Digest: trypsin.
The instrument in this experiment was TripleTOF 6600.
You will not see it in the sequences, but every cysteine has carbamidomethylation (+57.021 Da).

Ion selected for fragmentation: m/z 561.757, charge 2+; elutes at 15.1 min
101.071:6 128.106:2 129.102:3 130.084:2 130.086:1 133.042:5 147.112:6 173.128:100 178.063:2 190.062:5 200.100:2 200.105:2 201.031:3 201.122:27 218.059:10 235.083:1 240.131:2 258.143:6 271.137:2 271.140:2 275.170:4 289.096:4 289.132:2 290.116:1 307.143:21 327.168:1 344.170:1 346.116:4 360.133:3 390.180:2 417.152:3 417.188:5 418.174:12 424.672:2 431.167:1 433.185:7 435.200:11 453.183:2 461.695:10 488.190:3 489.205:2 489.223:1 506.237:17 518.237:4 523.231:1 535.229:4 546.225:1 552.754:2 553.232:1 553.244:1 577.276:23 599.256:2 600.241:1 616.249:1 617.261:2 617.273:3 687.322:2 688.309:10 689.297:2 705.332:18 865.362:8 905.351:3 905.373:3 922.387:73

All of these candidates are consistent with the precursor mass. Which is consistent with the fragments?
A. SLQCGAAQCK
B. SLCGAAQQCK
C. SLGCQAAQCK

Answer: C
How many b and y ions match? 14 for A, 11 for B and 16 for C.

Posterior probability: 0.99
Annotation: 147.112 y1 | 307.143 y2 | 435.200 y3 | 506.237 y4 | 577.276 y5 | 705.332 y6 | 865.362 y7 | 433.185 y7 2+ | 922.387 y8 | 461.695 y8 2+ | 518.237 y9 2+ | 201.122 b2 | 258.143 b3 | 418.174 b4 | 617.273 b6 | 688.309 b7 | 129.102 y1-H2O | 130.086 y1-NH3 | 289.132 y2-H2O | 290.116 y2-NH3 | 417.188 y3-H2O | 489.205 y4-NH3 | 424.672 y7-NH3 2+ | 905.351 y8-NH3 | 453.183 y8-NH3 2+ | 240.131 b3-H2O | 599.256 b6-H2O | 600.241 b6-NH3 | 173.128 a2 | 390.180 a4 | 553.244 precursor-NH3 2+ | 190.062 internal-GC-CO | 200.105 internal-QA | 218.059 internal-GC | 271.140 internal-QAA | 289.096 internal-CQ | 346.116 internal-GCQ | 360.133 internal-CQA | 417.152 internal-GCQA | 431.167 internal-CQAA | 101.071 immonium Q | 133.042 immonium C(cam)